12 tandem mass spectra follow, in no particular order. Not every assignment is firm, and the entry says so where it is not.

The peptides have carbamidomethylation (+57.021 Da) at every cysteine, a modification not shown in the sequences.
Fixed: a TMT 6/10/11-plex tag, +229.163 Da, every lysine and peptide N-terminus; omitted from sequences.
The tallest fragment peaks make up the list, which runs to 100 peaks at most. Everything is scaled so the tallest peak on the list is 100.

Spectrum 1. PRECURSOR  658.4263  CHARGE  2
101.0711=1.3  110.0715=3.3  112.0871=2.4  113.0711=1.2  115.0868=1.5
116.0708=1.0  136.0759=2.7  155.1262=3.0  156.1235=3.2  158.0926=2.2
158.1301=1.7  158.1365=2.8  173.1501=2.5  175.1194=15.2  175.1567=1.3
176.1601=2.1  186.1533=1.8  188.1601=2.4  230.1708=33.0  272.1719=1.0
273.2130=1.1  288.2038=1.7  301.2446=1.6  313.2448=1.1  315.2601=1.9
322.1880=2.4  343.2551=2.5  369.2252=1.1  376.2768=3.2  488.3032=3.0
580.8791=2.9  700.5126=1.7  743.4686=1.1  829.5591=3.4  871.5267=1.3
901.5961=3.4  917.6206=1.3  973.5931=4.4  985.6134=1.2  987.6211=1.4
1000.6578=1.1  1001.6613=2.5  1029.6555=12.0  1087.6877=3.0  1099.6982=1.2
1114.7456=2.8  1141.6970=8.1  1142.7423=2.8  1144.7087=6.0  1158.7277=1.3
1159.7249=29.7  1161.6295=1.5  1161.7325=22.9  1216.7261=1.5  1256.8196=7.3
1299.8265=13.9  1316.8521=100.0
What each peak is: 101.0711 [immonium Q], 112.0871 [immonium R-NH3], 158.0926 [y1-NH3], 175.1194 [y1], 230.1708 [intact tag], 288.2038 [y2], 315.2601 [a1], 343.2551 [b1], 700.5126 [b2], 829.5591 [b3], 973.5931 [y6]
Peptide candidates:
1. LKEAQLR (0.55)

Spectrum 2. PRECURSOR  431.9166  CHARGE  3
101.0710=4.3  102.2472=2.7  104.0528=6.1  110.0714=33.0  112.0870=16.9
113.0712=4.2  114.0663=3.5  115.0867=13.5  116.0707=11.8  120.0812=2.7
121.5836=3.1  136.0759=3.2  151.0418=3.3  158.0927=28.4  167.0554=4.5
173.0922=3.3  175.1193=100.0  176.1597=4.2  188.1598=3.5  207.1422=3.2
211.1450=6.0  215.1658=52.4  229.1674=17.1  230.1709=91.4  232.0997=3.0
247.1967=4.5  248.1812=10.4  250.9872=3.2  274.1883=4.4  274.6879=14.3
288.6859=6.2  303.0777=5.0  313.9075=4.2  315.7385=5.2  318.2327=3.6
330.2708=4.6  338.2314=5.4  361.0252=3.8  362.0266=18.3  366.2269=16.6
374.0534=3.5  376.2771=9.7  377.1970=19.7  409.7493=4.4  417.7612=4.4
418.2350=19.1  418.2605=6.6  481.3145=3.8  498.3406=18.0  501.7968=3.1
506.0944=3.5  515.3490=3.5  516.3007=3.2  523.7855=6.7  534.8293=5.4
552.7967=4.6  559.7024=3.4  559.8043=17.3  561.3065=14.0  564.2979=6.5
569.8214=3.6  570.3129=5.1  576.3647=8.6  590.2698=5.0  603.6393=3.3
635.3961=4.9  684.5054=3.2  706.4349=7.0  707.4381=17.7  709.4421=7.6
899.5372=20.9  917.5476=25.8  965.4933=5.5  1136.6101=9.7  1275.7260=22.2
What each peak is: nothing assigned
Peptide candidates: no confident match

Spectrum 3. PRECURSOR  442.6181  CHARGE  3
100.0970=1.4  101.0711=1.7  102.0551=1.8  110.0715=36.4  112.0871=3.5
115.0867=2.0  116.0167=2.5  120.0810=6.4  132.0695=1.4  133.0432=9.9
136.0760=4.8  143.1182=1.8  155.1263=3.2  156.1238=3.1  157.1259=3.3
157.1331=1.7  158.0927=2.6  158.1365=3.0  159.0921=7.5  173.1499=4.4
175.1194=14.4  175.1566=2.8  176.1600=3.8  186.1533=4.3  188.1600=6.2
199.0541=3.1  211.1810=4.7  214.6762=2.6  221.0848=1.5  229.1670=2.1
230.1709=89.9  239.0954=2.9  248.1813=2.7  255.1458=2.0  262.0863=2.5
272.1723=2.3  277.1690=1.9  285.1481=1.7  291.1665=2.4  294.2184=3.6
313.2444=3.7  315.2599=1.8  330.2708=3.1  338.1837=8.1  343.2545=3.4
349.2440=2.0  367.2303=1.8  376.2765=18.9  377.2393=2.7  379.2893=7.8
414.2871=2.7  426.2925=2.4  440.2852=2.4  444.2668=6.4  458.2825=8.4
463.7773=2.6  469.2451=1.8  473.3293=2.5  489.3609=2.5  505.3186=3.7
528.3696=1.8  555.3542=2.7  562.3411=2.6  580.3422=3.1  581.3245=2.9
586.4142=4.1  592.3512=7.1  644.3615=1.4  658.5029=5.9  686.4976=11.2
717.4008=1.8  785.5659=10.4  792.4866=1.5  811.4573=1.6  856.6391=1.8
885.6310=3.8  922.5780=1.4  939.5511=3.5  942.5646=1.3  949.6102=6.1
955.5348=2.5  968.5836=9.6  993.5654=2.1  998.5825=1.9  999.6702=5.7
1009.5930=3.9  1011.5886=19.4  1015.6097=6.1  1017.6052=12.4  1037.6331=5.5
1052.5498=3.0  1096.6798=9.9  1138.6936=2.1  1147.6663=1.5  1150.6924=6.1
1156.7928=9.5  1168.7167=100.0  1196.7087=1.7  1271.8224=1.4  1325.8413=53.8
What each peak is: nothing assigned
Peptide candidates: no confident match

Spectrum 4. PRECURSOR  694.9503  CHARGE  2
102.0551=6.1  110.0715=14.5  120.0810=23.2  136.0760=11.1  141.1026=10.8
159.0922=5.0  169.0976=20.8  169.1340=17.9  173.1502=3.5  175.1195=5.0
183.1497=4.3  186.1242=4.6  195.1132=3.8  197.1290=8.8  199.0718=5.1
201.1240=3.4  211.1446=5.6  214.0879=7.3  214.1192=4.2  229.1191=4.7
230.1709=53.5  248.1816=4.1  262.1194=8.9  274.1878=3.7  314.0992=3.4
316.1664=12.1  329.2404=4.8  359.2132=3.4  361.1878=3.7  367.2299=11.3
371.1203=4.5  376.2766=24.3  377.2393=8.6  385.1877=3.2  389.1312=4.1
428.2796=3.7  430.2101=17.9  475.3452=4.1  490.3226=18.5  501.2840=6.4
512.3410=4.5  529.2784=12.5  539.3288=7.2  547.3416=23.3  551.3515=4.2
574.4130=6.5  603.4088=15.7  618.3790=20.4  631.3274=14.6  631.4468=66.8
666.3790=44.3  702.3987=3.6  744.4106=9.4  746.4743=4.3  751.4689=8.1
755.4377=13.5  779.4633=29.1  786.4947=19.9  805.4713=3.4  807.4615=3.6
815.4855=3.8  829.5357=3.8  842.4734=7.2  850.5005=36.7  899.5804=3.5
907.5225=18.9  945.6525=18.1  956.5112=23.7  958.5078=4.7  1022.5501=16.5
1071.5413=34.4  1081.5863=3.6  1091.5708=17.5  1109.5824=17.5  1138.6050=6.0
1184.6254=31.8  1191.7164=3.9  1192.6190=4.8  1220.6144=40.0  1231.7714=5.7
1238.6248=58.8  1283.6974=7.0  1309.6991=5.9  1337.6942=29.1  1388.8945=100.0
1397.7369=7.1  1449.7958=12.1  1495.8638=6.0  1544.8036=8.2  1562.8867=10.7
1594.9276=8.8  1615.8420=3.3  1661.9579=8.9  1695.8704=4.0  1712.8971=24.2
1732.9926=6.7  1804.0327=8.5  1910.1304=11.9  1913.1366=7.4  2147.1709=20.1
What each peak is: nothing assigned
Peptide candidates: unknown

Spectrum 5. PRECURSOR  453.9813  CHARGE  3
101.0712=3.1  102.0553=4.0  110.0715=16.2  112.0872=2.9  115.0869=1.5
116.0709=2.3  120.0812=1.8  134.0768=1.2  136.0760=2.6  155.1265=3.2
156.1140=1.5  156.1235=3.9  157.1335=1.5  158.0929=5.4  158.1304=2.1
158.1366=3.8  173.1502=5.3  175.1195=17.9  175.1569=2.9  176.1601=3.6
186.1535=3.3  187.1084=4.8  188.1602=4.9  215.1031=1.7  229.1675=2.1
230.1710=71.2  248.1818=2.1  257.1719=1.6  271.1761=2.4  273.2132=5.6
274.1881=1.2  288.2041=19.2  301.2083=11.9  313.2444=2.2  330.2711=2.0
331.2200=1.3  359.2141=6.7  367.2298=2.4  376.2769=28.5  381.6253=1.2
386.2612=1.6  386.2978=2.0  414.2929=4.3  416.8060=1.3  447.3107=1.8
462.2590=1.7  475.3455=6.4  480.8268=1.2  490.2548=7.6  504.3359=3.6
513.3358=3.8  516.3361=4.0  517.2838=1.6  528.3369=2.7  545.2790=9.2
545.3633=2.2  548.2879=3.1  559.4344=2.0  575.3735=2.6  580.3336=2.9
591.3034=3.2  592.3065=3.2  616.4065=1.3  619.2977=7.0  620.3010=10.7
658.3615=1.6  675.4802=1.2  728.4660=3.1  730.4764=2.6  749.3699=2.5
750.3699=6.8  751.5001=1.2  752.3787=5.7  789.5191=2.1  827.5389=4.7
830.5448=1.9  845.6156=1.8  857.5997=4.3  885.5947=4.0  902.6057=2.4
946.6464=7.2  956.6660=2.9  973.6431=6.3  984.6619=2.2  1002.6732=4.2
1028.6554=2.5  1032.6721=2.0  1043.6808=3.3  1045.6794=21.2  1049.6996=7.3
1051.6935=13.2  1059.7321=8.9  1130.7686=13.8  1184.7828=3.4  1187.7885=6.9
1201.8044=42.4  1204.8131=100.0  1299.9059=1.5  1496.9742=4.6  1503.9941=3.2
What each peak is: nothing assigned
Peptide candidates: none found

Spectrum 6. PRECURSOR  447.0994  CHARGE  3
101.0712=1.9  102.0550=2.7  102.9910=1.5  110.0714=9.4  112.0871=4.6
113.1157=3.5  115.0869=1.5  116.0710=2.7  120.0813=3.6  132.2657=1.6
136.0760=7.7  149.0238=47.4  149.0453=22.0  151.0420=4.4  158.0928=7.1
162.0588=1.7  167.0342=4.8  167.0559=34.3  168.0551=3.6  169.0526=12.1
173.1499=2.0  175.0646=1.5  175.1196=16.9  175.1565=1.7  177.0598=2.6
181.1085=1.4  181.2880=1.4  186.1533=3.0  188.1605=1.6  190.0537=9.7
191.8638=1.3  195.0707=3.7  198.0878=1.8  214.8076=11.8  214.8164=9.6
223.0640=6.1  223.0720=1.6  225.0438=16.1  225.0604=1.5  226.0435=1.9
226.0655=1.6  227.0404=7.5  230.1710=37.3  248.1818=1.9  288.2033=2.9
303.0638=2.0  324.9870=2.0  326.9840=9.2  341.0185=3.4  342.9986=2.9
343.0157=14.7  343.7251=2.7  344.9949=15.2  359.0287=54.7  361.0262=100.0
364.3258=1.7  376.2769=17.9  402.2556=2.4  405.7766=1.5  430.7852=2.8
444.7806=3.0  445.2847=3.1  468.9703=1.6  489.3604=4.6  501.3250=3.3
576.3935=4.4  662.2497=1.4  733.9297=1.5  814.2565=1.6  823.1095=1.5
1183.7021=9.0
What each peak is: nothing assigned
Peptide candidates: no reliable match

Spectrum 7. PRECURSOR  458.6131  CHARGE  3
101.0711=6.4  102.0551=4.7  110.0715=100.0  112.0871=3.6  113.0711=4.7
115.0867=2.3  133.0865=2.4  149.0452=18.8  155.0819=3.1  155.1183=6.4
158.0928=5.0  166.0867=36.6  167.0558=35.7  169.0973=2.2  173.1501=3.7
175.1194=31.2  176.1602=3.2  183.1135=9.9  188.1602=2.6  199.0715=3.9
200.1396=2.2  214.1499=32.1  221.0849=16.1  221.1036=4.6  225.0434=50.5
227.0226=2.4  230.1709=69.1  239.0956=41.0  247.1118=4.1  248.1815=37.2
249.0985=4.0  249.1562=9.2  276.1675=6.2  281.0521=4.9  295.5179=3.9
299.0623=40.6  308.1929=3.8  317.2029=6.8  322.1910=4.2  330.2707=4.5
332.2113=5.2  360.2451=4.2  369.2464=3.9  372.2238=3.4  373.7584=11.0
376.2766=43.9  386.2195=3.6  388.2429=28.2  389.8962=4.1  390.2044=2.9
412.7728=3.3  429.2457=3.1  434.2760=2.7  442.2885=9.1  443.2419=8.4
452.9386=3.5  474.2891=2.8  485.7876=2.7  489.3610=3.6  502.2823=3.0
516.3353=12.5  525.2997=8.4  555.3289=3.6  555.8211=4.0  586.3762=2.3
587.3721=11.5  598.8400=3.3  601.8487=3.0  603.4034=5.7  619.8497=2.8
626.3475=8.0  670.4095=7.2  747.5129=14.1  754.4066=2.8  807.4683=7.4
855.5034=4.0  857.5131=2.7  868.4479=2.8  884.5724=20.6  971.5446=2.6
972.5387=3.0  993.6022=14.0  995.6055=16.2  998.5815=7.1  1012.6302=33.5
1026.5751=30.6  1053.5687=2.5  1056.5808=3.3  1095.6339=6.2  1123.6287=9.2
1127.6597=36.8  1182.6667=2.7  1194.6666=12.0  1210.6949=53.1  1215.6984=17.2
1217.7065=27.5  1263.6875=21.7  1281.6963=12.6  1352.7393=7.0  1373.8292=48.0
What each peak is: 101.0711 [immonium Q], 102.0551 [immonium E], 112.0871 [immonium R-NH3], 230.1709 [intact tag], 249.1562 [b2-NH3++], 322.1910 [b3++], 376.2766 [y1], 386.2195 [b4++], 443.2419 [b5++], 452.9386 [p-NH3+++], 489.3610 [y2], 586.3762 [y3-NH3], 603.4034 [y3], 626.3475 [b3-NH3], 754.4066 [b4-NH3], 868.4479 [b5-NH3], 971.5446 [y6-NH3], 1373.8292 [p]
Peptide candidates:
1. RQEQNIK (0.60)

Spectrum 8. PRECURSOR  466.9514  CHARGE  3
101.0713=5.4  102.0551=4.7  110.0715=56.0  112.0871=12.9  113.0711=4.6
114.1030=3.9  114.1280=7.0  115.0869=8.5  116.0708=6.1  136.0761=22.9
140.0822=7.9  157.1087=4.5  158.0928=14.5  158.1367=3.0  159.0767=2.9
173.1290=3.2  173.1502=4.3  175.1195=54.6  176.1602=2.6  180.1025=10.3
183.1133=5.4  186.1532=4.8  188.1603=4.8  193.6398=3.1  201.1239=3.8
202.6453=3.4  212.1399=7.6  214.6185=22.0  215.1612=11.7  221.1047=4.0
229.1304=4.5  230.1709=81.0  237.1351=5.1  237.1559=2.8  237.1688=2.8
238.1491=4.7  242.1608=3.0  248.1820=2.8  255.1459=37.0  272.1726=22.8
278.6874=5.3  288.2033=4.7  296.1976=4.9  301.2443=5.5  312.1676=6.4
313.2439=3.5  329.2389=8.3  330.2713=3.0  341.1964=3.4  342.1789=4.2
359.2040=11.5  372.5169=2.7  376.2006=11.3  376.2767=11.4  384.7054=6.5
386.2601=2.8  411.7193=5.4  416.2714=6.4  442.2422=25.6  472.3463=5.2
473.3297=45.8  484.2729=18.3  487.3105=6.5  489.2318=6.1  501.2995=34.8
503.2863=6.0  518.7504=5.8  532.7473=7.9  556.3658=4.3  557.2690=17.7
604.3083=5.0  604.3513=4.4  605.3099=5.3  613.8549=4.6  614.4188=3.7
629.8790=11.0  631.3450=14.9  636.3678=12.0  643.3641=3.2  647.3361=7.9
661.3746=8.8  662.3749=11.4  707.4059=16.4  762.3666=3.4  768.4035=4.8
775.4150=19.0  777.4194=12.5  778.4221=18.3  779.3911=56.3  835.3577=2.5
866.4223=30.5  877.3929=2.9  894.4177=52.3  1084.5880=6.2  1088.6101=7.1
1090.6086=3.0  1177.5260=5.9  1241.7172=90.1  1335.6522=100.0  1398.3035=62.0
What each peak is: nothing assigned
Peptide candidates: no confident match

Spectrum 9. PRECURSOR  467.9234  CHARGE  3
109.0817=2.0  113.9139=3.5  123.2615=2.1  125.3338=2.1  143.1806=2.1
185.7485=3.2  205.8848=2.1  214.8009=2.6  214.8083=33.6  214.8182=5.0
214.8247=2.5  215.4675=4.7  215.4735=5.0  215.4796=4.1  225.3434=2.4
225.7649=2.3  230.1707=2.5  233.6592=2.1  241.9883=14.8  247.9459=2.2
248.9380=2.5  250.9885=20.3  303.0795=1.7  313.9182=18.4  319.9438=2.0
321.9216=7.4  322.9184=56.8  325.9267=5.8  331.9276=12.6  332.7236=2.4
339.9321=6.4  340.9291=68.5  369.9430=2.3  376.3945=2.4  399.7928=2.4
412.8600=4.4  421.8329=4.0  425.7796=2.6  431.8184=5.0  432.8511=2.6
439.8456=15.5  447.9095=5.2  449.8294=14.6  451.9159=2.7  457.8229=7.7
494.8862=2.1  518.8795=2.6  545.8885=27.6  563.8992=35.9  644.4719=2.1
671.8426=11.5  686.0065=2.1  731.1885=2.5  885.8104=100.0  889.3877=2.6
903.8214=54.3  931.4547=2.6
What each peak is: nothing assigned
Peptide candidates: unidentified

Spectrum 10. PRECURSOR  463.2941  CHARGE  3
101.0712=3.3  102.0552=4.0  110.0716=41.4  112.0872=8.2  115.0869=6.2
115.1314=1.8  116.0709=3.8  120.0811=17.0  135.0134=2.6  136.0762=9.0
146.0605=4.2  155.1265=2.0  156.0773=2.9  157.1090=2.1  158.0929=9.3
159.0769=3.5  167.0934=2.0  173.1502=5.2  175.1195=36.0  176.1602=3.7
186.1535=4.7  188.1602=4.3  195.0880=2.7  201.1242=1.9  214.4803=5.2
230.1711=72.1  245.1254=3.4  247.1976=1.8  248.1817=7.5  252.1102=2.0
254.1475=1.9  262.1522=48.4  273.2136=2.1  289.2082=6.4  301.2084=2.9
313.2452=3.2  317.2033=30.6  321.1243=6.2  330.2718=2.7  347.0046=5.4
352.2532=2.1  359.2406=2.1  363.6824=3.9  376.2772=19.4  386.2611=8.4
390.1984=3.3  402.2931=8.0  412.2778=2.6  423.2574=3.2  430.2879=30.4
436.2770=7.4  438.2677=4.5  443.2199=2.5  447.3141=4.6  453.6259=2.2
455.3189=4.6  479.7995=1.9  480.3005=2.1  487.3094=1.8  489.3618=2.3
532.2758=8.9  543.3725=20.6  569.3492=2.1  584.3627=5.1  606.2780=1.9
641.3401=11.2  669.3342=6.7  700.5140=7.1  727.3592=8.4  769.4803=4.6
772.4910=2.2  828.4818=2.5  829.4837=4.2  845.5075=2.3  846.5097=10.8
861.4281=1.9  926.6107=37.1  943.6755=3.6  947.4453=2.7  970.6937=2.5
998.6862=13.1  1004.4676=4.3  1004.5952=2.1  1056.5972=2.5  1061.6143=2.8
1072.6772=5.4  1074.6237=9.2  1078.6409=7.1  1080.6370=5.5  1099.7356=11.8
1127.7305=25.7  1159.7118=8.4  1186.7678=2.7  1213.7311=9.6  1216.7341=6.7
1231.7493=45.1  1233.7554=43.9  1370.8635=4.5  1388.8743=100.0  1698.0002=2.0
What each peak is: 102.0552 [immonium E], 112.0872 [immonium R-NH3], 157.1090 [y1-H2O], 158.0929 [y1-NH3], 175.1195 [y1], 230.1711 [intact tag], 245.1254 [y2-NH3], 262.1522 [y2], 289.2082 [a1], 317.2033 [b1], 402.2931 [a2], 412.2778 [b2-H2O], 423.2574 [y5++], 430.2879 [b2], 479.7995 [y6++], 480.3005 [y6++ M+1], 543.3725 [b3], 584.3627 [PKE internal], 828.4818 [y5-NH3], 845.5075 [y5]
Peptide candidates:
1. SLLPKESR (0.70)

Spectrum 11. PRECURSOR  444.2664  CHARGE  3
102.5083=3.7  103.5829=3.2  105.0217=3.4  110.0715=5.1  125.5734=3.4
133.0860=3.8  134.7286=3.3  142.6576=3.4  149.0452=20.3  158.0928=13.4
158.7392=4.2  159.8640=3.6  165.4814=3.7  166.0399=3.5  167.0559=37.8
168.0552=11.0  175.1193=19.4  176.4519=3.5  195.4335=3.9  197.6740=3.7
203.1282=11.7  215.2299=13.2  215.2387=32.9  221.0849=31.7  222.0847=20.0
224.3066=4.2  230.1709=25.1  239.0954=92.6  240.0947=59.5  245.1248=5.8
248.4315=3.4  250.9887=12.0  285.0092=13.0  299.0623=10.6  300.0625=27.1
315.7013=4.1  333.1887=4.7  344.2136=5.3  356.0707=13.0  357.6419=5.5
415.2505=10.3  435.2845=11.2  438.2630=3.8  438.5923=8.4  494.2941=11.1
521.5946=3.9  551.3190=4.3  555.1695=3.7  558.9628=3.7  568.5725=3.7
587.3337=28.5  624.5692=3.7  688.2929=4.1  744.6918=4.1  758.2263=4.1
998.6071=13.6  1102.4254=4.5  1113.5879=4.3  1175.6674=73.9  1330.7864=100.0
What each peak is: 158.0928 [y1-NH3], 175.1193 [y1], 230.1709 [intact tag], 245.1248 [y2-NH3], 333.1887 [y3], 344.2136 [b1], 415.2505 [b2], 435.2845 [b4++], 438.2630 [p-H2O+++], 438.5923 [p-NH3+++], 494.2941 [y7++], 998.6071 [b5], 1330.7864 [p]
Peptide candidates:
1. NAPKEASR (0.70)

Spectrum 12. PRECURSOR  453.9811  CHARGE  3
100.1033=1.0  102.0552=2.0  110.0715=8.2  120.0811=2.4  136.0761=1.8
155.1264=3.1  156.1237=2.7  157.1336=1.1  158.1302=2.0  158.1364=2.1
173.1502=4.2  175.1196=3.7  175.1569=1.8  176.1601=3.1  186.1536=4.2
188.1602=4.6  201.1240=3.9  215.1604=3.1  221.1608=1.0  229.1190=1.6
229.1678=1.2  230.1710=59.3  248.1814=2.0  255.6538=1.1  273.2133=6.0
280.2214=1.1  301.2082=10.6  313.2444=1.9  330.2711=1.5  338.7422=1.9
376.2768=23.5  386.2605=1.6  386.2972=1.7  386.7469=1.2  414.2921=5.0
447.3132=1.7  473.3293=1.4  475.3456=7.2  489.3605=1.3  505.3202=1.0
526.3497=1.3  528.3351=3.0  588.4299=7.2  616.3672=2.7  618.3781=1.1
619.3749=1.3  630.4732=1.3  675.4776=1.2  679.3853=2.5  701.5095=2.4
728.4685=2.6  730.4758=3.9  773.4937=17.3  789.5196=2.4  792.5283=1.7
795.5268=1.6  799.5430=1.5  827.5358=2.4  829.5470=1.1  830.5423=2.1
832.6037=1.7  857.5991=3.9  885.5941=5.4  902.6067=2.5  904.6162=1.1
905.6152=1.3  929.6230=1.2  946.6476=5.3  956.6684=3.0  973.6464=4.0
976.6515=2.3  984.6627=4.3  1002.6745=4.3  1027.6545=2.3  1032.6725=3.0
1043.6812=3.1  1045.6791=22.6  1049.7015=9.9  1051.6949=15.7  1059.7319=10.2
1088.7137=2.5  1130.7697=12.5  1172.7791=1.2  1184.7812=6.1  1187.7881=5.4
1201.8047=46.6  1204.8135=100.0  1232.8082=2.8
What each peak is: 230.1710 [intact tag], 273.2133 [a1], 301.2082 [b1], 376.2768 [y1], 475.3456 [y2], 528.3351 [b4], 832.6037 [y3], 857.5991 [a5], 885.5941 [b5], 956.6684 [a6], 984.6627 [b6], 1059.7319 [y6]
Peptide candidates:
1. AGLGKVK (0.25)
2. ALGGKVK (0.10)
Two adjacent residues could be the other way round.

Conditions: Species of origin: Homo sapiens. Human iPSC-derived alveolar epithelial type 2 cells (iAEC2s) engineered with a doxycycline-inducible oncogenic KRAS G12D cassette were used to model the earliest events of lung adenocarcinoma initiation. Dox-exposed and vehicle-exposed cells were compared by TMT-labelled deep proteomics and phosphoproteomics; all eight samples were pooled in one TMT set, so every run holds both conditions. Peptides were generated by digestion with trypsin. Measurements were performed with Q Exactive HF-X as the instrument. Fragment m/z values are singly charged equivalents where a charge could be assigned, and as recorded otherwise.